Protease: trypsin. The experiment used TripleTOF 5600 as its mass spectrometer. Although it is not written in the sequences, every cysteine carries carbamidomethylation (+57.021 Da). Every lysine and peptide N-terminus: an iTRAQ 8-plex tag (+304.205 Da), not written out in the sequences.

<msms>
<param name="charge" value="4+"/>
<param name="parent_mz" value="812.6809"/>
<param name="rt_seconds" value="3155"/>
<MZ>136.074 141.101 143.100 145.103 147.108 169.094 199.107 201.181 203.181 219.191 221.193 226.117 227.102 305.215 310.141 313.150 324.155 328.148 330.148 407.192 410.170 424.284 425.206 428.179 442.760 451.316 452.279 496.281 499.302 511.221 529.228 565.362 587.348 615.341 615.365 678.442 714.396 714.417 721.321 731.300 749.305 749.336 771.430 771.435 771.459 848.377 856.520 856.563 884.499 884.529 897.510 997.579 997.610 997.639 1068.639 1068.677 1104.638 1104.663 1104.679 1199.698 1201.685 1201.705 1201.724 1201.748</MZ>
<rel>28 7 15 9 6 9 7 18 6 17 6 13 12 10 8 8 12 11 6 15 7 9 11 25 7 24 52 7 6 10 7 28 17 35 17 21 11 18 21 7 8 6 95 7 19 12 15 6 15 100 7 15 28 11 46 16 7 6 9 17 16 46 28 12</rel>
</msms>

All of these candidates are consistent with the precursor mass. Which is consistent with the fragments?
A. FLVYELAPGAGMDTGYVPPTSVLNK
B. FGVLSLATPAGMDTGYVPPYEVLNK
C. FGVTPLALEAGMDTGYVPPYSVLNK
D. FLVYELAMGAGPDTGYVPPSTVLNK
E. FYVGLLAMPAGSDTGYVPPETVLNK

E - FYVGLLAMPAGSDTGYVPPETVLNK.

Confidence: near certain, 99%
Peak identities: 136.074 (imm(Y)); 199.107 (internal PE-CO); 226.117 (internal PAG); 227.102 (internal PE); 305.215 (intact tag); 310.141 (internal PET-H2O); 313.150 (internal PAGS); 324.155 (internal PPE); 328.148 (internal PET); 424.284 (a1+); 425.206 (internal PPET); 428.179 (internal PAGSD); 451.316 (y1+); 452.279 (b1+); 529.228 (internal PAGSDT); 565.362 (y2+); 587.348 (a2+); 615.341 (b2+); 678.442 (y3+); 714.417 (b3+); 771.435 (b4+); 856.520 (a5+); 884.529 (b5+); 997.610 (b6+); 1068.639 (b7+); 1104.663 (y7+); 1199.698 (b8+); 1201.705 (y8+)